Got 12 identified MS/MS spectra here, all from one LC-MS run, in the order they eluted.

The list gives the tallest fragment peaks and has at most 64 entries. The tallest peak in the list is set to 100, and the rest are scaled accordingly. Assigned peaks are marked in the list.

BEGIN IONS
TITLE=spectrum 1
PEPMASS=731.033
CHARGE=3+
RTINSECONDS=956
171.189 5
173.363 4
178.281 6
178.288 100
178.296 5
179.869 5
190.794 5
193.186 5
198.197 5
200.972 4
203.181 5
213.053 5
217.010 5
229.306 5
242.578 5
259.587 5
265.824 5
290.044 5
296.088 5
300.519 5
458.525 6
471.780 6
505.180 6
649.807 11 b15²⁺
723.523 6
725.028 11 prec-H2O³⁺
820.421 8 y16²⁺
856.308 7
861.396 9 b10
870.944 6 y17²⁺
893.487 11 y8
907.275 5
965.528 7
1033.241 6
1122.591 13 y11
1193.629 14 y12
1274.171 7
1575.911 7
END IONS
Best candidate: GAAGGHTATHHASAAPARPQPVE [0.90]
Modified residues: none | Cleavages seen: 6 of 22

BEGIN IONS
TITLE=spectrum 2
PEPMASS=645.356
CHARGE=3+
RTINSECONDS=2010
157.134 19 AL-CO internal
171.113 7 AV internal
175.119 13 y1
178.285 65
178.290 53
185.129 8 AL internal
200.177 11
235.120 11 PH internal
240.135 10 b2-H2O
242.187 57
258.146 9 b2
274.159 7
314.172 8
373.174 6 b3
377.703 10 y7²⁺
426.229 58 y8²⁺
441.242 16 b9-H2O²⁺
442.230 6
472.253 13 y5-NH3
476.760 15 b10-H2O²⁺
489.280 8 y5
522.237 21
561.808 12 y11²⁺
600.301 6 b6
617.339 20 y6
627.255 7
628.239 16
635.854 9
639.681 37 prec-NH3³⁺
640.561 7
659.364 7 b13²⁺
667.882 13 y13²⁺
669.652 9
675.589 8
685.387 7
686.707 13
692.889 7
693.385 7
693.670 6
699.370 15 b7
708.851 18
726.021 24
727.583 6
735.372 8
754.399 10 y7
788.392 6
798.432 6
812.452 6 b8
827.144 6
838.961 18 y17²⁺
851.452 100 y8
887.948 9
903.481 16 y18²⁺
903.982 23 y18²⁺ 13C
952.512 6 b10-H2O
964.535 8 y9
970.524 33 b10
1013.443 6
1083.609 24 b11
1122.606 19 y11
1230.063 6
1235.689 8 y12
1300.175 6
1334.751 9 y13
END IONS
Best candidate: KEDGAVVISALPHQVSGAR [0.99]
Modified residues: none | Cleavages seen: 12 of 18

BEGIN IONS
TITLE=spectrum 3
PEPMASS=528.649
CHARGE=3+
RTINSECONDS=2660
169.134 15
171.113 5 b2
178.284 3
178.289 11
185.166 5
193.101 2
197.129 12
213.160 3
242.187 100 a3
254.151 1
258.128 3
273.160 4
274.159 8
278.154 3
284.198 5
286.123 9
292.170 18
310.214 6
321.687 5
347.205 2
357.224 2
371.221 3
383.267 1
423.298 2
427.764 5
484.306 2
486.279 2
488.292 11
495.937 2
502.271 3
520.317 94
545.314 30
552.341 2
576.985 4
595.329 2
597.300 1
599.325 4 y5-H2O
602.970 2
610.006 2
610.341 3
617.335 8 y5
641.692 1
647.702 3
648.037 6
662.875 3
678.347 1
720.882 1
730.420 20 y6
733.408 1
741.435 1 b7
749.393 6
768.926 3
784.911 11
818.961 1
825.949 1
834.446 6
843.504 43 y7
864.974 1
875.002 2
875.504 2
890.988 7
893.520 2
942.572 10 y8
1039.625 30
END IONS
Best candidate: AVVVLC[+57.0215]VLIVQSQR [0.90]
Modified residues: carbamidomethylation on C6 | Cleavages seen: 5 of 13

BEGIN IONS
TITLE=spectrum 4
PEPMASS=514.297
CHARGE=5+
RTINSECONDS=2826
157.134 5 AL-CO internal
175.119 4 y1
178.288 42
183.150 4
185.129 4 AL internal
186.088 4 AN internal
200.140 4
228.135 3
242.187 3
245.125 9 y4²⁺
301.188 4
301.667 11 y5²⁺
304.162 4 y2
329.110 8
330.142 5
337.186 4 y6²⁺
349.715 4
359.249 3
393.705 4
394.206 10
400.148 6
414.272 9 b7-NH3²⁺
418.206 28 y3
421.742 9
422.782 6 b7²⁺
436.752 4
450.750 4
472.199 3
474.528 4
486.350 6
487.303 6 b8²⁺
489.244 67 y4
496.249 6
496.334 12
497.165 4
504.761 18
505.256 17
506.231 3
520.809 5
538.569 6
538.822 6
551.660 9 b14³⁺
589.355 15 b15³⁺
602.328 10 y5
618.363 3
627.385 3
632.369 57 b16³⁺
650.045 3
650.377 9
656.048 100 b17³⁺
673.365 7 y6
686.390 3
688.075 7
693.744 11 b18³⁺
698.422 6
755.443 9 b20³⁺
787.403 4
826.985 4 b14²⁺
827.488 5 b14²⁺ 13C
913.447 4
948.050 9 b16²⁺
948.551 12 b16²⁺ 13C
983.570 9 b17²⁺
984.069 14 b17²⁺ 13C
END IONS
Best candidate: KRPLLHVETPPREVLEALANER [0.90]
Modified residues: none | Cleavages seen: 10 of 21

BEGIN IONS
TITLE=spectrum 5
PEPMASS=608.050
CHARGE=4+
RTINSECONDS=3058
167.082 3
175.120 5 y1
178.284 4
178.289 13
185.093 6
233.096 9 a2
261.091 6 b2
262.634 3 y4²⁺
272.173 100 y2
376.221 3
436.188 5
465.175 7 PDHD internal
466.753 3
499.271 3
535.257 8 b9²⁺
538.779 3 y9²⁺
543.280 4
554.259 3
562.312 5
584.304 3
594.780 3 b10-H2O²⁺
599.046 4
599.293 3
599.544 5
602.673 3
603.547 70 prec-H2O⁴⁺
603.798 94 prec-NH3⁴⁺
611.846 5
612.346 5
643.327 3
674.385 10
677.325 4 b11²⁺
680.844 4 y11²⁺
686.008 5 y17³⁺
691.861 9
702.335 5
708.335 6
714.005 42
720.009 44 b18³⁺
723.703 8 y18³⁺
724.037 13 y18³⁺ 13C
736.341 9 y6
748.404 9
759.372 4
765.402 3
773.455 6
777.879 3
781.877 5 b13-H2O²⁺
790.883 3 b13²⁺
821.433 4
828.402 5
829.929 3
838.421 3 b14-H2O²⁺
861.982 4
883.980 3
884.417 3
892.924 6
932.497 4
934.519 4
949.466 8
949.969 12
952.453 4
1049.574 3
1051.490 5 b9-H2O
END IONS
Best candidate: EMLETHSLQHFLNLPDHDPR [0.90]
Modified residues: none | Cleavages seen: 9 of 19

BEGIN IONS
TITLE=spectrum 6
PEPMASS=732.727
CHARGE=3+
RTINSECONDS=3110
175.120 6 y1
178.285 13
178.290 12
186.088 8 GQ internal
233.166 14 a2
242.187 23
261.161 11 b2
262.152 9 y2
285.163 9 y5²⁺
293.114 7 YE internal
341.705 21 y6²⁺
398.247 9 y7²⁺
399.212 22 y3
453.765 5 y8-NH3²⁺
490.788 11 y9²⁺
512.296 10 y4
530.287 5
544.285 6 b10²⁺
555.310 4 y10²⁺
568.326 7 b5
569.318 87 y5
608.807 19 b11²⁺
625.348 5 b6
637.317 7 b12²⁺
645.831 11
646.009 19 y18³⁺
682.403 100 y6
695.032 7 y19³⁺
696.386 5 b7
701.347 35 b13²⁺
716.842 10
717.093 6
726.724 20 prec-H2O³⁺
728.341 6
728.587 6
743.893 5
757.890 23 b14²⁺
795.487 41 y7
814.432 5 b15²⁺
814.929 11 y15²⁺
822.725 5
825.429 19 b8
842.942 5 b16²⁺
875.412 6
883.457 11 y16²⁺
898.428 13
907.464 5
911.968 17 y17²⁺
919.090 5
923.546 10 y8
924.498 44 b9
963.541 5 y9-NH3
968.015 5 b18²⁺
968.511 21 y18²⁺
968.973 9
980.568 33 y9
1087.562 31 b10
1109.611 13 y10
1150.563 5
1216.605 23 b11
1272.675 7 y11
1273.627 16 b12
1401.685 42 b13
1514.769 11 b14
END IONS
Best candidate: LFLGHGAEVYEGQIIGIHSR [0.99]
Modified residues: none | Cleavages seen: 19 of 19

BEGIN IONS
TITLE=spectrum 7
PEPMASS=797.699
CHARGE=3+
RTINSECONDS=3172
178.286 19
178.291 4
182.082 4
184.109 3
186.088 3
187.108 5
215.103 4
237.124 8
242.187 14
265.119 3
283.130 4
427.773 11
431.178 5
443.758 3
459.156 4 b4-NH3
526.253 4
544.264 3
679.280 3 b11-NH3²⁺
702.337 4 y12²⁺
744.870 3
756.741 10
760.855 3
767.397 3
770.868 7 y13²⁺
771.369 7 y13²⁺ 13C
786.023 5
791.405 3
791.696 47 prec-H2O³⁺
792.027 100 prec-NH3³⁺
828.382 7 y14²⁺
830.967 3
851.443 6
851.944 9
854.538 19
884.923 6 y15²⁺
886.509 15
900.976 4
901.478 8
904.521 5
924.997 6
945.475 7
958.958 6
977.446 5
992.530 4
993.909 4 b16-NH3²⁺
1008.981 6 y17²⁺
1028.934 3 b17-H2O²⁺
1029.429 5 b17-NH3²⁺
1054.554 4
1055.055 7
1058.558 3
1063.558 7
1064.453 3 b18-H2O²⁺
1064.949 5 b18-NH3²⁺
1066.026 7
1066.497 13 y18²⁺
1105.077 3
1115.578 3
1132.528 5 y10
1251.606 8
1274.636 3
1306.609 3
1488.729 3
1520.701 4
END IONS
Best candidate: QMDTFIDHDRDMTFSYAAVK [0.90]
Modified residues: none | Cleavages seen: 7 of 19

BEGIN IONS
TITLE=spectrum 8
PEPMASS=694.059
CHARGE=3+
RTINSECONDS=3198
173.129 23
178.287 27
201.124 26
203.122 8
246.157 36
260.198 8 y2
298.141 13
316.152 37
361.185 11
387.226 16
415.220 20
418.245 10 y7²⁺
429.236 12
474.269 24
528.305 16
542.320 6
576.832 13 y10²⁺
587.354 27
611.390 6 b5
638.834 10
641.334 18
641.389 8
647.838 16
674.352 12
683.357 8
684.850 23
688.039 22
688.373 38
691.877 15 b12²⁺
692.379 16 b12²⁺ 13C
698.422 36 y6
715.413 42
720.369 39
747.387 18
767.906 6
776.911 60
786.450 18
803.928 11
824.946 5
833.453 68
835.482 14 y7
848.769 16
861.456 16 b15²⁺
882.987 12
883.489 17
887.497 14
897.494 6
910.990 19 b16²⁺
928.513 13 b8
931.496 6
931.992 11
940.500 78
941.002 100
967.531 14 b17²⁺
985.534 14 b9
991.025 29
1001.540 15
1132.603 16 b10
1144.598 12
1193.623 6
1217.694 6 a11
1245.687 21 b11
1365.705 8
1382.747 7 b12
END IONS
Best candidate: RVELITTDGFLHPNQVLK [0.99]
Modified residues: none | Cleavages seen: 9 of 17

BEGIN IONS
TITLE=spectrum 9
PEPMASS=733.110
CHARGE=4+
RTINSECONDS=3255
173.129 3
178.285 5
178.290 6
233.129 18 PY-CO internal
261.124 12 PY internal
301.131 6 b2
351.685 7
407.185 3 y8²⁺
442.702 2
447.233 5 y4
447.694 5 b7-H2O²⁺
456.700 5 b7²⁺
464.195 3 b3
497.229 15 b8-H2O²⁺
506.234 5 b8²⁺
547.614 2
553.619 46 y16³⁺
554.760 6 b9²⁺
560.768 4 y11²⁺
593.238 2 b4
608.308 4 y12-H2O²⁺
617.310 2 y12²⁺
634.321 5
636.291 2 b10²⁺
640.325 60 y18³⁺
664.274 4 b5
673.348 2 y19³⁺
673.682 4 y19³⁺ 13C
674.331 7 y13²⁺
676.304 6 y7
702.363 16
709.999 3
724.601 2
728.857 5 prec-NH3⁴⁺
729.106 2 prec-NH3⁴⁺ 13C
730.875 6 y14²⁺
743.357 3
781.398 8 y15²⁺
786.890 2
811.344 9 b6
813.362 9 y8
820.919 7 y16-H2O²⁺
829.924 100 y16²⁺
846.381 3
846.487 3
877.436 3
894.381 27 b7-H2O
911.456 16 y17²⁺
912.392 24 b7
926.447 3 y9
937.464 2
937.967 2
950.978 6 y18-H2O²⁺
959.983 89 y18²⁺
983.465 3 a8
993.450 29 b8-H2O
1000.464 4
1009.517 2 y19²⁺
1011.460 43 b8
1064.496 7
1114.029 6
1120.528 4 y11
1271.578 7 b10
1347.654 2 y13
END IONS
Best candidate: YHYEAFTVPYPTLNLGHIHGGDASNR [0.99]
Modified residues: none | Cleavages seen: 18 of 25

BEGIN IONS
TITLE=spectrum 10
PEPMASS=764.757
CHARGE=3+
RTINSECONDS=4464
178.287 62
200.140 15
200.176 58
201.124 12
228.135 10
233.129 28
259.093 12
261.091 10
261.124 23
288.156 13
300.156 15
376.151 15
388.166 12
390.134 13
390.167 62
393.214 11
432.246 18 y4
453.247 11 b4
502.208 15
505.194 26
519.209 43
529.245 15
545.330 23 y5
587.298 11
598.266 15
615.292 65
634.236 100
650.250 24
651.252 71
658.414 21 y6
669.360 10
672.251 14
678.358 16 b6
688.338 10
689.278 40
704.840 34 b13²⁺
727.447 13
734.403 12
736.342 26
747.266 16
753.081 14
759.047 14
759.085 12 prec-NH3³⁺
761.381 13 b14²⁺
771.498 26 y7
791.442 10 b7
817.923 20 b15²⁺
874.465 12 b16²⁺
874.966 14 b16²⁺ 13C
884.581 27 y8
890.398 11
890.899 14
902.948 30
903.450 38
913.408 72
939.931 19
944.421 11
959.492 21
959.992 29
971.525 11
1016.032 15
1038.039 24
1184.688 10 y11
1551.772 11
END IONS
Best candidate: HTITPQLSTEDNALLLIDLGK [0.90]
Modified residues: none | Cleavages seen: 9 of 20

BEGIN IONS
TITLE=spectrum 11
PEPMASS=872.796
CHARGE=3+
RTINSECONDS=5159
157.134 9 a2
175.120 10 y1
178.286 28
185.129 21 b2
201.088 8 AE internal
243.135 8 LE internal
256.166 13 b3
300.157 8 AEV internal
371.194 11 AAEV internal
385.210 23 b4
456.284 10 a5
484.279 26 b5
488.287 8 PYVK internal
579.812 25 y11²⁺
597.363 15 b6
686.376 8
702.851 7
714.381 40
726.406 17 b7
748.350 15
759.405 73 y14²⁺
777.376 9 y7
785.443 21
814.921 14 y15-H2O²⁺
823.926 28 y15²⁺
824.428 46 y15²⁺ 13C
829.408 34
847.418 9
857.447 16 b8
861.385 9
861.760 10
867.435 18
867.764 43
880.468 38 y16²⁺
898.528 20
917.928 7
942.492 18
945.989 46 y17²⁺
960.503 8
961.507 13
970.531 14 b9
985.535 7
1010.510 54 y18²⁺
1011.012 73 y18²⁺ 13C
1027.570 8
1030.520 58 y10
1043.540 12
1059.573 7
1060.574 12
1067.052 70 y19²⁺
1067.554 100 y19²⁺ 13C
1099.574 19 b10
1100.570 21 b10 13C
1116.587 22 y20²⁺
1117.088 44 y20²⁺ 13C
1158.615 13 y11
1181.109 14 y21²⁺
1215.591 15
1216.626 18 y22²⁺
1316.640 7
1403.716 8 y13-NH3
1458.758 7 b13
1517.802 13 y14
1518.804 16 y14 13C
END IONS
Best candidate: LAAEVLEMIEPYVKPGVSTGELDR [0.99]
Modified residues: none | Cleavages seen: 13 of 23

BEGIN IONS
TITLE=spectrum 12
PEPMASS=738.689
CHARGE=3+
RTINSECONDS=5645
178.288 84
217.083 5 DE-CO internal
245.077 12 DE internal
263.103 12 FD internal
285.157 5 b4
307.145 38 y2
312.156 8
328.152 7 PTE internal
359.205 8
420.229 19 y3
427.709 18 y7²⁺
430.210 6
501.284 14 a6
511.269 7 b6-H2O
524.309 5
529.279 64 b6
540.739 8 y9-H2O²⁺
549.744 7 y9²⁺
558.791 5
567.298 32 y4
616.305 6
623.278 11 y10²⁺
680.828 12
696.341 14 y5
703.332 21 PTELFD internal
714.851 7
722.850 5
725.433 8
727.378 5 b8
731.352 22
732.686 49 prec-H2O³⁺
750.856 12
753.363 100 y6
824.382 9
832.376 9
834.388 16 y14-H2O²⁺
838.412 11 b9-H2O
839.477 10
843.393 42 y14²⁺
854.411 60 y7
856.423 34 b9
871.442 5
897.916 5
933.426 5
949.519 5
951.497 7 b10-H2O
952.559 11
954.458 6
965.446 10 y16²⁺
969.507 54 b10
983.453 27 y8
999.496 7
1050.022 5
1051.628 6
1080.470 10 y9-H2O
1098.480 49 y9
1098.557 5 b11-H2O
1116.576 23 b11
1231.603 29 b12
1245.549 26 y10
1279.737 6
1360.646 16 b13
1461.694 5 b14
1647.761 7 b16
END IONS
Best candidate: VGAGPFPTELFDETGEFLC[+57.0215]K [0.99]
Modified residues: carbamidomethylation on C19 | Cleavages seen: 13 of 19

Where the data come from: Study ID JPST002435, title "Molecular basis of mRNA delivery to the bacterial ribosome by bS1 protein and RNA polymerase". The sample was obtained from Escherichia coli. The proteins were cleaved with trypsin. Instrument: Orbitrap Fusion Lumos; fragmentation: HCD.